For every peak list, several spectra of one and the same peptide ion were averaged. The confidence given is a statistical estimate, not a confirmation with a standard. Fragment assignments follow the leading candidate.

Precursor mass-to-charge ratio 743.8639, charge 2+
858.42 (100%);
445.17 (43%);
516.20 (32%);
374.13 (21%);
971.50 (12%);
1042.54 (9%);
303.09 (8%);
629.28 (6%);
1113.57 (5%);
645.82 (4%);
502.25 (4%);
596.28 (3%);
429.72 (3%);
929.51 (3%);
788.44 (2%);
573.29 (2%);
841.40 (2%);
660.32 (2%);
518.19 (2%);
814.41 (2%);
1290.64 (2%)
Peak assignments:
502.25	y4
573.29	y5 +A
660.32	y6 +S
858.42	y8 +PT
429.72	y8²⁺
971.50	y9 +I
1042.54	y10 +A
1113.57	y11 +A
303.09	b2 +[Acetyl]-ME
374.13	b3 +A
445.17	b4 +A
516.20	b5 +A
629.28	b6 +I
841.40	y8-NH3
Likeliest peptide: [Acetyl]-MEAAAIPTSAPETR
Confidence in the match: near certain, 99%
Lower-ranked matches: none
Mods: acetylation on the N-terminus
Elemental formula: C62H103N17O23S
Explained intensity: 93%
Bonds covered: 8 of 13

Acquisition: The sample derives from Zea mays. These are CID spectra.